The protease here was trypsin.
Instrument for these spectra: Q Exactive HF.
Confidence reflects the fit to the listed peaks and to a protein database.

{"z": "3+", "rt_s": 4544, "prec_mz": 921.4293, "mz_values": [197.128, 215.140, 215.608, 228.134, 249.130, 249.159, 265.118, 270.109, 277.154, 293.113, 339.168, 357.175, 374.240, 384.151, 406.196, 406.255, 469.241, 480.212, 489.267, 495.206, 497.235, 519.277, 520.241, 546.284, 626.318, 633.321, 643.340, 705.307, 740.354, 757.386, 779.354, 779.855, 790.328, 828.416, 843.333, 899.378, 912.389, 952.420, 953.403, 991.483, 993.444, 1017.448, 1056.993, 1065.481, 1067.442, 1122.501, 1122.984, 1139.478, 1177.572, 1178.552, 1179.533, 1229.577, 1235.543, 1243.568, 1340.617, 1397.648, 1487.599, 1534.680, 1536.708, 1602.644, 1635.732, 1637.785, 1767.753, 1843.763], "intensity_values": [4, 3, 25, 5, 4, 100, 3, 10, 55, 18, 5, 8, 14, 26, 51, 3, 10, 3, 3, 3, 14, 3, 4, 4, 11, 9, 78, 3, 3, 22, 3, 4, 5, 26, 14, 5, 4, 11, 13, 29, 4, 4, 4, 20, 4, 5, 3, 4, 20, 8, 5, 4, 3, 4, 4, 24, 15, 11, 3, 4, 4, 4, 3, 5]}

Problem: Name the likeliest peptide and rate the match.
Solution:
#1 LYELNPEHMTHGYWYANPGDNIK (99%)

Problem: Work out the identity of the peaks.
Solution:
| m/z | ion |
|---|---|
| 228.134 | int(LN) |
| 249.159 | a2+ |
| 265.118 | int(YE-CO) |
| 270.109 | int(PGD) |
| 277.154 | b2+ |
| 293.113 | int(YE) |
| 339.168 | int(ELN-H2O) |
| 357.175 | int(ELN) |
| 374.240 | y3+ |
| 384.151 | int(NPGD) |
| 406.196 | b3+ |
| 489.267 | y4+ |
| 497.235 | int(PGDNI) |
| 519.277 | b4+ |
| 520.241 | int(YELN) |
| 546.284 | y5+ |
| 626.318 | y6-NH3+ |
| 633.321 | b5+ |
| 643.340 | y6+ |
| 740.354 | y7-NH3+ |
| 757.386 | y7+ |
| 828.416 | y8+ |
| 952.420 | y16++ |
| 991.483 | y9+ |
| 1065.481 | y18++ |
| 1122.501 | y19++ |
| 1177.572 | y10+ |
| 1243.568 | y21++ |
| 1340.617 | y11+ |
| 1397.648 | y12+ |
| 1534.680 | y13+ |
| 1635.732 | y14+ |

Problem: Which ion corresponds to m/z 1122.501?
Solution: Peak at m/z 1122.501, assigned y19++: the last 19 residues (NPEHMTHGYWYANPGDNIK), charge 2+.

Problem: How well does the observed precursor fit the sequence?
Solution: Since the calculated m/z is 921.4271, the error works out to +2.4 ppm.